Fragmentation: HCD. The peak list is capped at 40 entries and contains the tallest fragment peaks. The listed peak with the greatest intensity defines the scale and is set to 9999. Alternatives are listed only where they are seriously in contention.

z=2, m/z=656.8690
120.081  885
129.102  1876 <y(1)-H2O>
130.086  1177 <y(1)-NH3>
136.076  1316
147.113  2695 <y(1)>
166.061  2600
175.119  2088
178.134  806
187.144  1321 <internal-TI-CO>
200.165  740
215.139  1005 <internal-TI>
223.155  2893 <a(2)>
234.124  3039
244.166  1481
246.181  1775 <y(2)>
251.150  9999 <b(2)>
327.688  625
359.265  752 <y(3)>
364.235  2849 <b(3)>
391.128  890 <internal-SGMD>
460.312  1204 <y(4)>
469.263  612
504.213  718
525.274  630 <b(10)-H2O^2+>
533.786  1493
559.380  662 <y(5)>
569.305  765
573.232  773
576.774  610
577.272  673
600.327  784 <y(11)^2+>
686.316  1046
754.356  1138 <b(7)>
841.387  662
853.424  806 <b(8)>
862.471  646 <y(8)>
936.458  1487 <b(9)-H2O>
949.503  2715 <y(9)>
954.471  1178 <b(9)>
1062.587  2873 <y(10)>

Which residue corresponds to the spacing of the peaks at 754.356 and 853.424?
Peak-to-peak difference 99.068; matches valine (V), residue mass 99.068.

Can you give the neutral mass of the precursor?
1311.723 Da [(m/z − 1.00728) × 2].

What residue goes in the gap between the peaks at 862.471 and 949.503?
The peaks are 87.032 apart, matching serine (S) with residue mass 87.032.

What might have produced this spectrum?
LHLSGMDVTIVK
How sure: 99%

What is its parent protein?
Acylglycerol kinase, mitochondrial (AGK, Q53H12), residues 88 to 99.

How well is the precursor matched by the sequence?
The mass error is +1.1 ppm, as the calculated m/z is 656.8683.

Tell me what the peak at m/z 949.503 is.
You are looking at y(9) at m/z 949.503, which corresponds to the last 9 residues (SGMDVTIVK), charge 1+.

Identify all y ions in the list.
y1, y2, y3, y4, y5, y8, y9, y10 and y11.